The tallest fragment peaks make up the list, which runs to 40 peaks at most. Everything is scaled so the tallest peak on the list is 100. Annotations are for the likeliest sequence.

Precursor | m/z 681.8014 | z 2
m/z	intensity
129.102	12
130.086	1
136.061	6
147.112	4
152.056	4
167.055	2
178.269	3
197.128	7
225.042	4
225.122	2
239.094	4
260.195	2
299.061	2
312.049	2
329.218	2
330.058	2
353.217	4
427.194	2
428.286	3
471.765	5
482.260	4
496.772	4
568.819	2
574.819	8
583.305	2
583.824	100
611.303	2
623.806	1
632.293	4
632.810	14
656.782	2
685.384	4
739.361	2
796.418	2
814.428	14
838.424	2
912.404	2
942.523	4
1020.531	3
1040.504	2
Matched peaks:
129.102  y1-H2O
130.086  y1-NH3
147.112  y1
225.122  b2-H3PO4
260.195  y2
329.218  y3-H3PO4
353.217  b3-H3PO4
427.194  y3
428.286  y4-H3PO4
471.765  y8-H3PO4++
482.260  b4-H3PO4
611.303  b5-H3PO4
632.810  p-H3PO4++
685.384  y6-H3PO4
739.361  b6-H3PO4
814.428  y7-H3PO4
838.424  b7-H3PO4
912.404  y7
942.523  y8-H3PO4
1040.504  y8
What it could be:
#1 [Acetyl]-S[Phospho]LKEEQVS[Phospho]IK | firm
Modified residues: acetylation on the N-terminus, phosphorylation on S1 and phosphorylation on S8 | Formula: C52H93N13O25P2 | Theoretical neutral mass: 1361.5881 Da | Matched intensity: 35% | Bonds covered: 5 of 9 | Order not fixed by the main ion series: S1-L2, E4-V7

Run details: The study covers Saccharomyces cerevisiae and Homo sapiens. Recorded for this sample: extract: phosphopeptides (Fe(III)-IMAC enrichment). The data come from Orbitrap Fusion Lumos.